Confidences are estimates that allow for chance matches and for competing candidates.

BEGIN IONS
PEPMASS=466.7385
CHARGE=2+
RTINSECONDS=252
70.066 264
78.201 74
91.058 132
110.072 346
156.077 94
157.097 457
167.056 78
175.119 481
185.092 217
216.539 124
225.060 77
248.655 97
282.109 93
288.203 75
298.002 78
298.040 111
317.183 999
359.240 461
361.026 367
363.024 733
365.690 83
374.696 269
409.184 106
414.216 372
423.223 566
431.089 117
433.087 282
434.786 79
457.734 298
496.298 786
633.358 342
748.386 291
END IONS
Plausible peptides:
  SPDHHALR | 99%
Calculated mass: 931.4624 Da
Error: +0.0 ppm
Bonds covered: 7 of 7
Protein's organism: Frankia alni
Order not shown by the fragments: none
Fragment assignments:
70.066,P immonium
110.072,H immonium
157.097,a2
175.119,y1
185.092,b2
248.655,y4++
282.109,b3-H2O
288.203,y2
317.183,y5++
359.240,y3
365.690,y6-H2O++
374.696,y6++
414.216,y7-H2O++
423.223,y7++
457.734,precursor-H2O++
496.298,y4
633.358,y5
748.386,y6

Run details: This sample is of Frankia alni ACN14a origin. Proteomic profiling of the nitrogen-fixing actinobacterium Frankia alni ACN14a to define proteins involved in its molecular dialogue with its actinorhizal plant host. Digestion protease: trypsin. Data were collected on Q Exactive.